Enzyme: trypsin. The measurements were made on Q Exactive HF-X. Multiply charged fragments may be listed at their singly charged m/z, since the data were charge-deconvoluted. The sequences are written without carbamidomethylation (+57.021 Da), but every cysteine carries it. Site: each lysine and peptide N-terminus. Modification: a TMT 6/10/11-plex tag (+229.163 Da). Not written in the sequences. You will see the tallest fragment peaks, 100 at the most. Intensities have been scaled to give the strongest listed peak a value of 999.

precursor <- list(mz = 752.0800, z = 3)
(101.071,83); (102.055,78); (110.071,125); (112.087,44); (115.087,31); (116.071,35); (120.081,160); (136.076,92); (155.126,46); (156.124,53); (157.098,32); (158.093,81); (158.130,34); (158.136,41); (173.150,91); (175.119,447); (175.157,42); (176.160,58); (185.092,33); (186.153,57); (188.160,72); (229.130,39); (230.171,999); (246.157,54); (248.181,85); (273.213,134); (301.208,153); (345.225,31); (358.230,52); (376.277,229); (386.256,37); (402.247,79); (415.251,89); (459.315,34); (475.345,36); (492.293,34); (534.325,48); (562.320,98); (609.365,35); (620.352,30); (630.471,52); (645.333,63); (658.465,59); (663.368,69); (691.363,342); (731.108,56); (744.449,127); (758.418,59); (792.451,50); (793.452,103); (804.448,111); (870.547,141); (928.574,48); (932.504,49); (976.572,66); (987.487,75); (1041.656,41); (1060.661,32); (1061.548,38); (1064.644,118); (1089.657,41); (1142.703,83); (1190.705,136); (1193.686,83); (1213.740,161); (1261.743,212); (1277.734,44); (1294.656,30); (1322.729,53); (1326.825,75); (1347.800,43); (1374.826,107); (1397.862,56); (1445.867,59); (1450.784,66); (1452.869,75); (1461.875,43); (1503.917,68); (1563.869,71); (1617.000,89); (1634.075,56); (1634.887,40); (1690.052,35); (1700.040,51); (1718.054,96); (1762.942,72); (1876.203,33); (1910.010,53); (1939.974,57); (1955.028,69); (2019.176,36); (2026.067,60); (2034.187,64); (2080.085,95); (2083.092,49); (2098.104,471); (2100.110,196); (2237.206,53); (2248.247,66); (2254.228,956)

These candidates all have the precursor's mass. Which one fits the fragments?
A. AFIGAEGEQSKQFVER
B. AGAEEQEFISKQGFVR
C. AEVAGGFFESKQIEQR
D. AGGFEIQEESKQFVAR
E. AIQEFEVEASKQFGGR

D (AGGFEIQEESKQFVAR). Count of matched b and y ions: 3 for A, 4 for B, 3 for C, 21 for D and 3 for E.

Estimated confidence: almost certain, 99%
Assignments: 230.17 [cleaved tag]; 2254.23 [parent]; 175.12 [y1]; 691.36 [b5]; 120.08 [Imm-F]; 301.21 [b1]; 273.21 [a1]; 1064.64 [y7]; 804.45 [b6]; 562.32 [b4]; 415.25 [b3]; 101.07 [Imm-Q]; 1193.69 [y8]; 158.09 [y1-NH3]; 102.06 [Imm-E]; 1762.94 [b12]; 1563.87 [y11]; 663.37 [a5]; 1450.78 [y10]; 246.16 [y2]; 1322.73 [y9]; 1910.01 [b13]; 358.23 [b2]; 932.50 [b7]; 534.33 [a4]; 112.09 [Imm-R-NH3]; 1634.89 [b11]; 229.13 [y2-NH3]; 1061.55 [b8]; 492.29 [y4]; 345.23 [y3]; 620.35 [y5]